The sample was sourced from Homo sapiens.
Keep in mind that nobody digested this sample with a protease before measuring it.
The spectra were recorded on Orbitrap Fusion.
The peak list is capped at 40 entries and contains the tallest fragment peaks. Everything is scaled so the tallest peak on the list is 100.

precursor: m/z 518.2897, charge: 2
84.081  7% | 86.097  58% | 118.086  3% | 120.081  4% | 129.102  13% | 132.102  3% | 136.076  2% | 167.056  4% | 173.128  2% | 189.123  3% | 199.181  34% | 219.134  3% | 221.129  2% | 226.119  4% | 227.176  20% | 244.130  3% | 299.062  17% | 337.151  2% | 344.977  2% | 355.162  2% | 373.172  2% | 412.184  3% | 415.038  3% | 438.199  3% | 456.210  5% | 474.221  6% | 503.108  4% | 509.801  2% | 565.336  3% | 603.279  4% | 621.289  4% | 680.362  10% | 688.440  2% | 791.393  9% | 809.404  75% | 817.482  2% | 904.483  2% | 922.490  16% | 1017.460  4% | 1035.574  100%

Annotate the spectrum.
132.102 [y1 +L], 189.123 [y2 +G], 565.336 [y5 +KTF], 680.362 [y6 +D], 809.404 [y7 +E], 922.490 [y8 +I], 227.176 [b2 +II], 904.483 [b8], 791.393 [y7-H2O], 199.181 [a2], 1035.574 [precursor], 244.130 [internal DK], 355.162 [internal EDK-H2O], 373.172 [internal EDK], 474.221 [internal EDKT], 84.081 [immonium K-NH3], 86.097 [immonium L/I], 120.081 [immonium F]

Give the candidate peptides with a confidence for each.
IIEDKTFGL, probability 99%

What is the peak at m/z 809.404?
mz=809.404; ion=y7; description=the last 7 residues (EDKTFGL), charge 1+